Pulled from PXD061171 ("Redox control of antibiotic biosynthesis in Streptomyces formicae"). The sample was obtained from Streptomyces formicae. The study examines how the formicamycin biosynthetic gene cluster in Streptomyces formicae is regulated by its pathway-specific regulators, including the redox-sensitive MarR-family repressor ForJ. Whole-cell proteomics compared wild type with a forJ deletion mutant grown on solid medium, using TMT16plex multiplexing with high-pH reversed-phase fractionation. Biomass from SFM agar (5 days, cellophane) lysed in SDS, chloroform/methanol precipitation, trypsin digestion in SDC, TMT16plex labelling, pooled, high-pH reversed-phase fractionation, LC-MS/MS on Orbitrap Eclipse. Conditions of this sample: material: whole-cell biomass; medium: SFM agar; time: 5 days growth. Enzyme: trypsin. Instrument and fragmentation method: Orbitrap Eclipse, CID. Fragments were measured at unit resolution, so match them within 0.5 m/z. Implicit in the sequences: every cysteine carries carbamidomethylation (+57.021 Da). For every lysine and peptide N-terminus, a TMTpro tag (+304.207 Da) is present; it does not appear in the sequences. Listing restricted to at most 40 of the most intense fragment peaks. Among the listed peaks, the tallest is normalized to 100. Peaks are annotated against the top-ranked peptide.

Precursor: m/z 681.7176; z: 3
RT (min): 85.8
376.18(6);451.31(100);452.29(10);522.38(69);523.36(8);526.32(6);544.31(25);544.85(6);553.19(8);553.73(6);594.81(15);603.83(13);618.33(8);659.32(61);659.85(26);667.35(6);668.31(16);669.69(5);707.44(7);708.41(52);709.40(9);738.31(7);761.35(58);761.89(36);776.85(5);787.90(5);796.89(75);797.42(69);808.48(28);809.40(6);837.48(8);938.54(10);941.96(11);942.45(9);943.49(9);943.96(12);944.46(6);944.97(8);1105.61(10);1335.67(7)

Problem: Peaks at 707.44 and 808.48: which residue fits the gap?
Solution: Peak-to-peak difference 101.04; matches threonine (T), residue mass 101.05.

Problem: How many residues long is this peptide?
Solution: 13 residues long.

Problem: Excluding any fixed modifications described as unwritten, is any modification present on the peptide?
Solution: The answer is no.

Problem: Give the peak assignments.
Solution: 451.31 (y1 +K); 522.38 (y2 +A); 708.41 (y3 +W); 837.48 (y4 +E); 938.54 (y5 +T); 526.32 (y6(2+) +I); 618.33 (y8(2+) +PS); 376.18 (b1 +A); 707.44 (b4 +PSF); 808.48 (b5 +T); 1105.61 (b8 +PSI); 553.19 (b8(2+)); 603.83 (b9(2+) +T); 1335.67 (b10 +E); 668.31 (b10(2+)); 761.35 (b11(2+) +W); 796.89 (b12(2+) +A); 776.85 (y11-H2O(2+)); 544.31 (b8-H2O(2+)); 594.81 (b9-H2O(2+)); 659.32 (b10-H2O(2+)); 787.90 (b12-H2O(2+)); 452.29 (y1 iso1); 523.36 (y2 iso1); 709.40 (y3 iso1); 809.40 (b5 iso1)

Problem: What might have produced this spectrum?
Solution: APSFTPSITEWAK
Probability correct: 0.99

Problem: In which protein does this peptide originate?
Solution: Rossmann fold nucleotide-binding protein (KY5_5805c, A0A291QHA3), residues 229 to 241.

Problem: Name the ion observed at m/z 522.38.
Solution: The peak at m/z 522.38 is y2: the last 2 residues (AK), charge 1+.

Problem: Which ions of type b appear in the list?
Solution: b1, b4, b5, b8, b9, b10, b11 and b12.

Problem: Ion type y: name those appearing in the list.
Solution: y1, y2, y3, y4, y5, y6 and y8.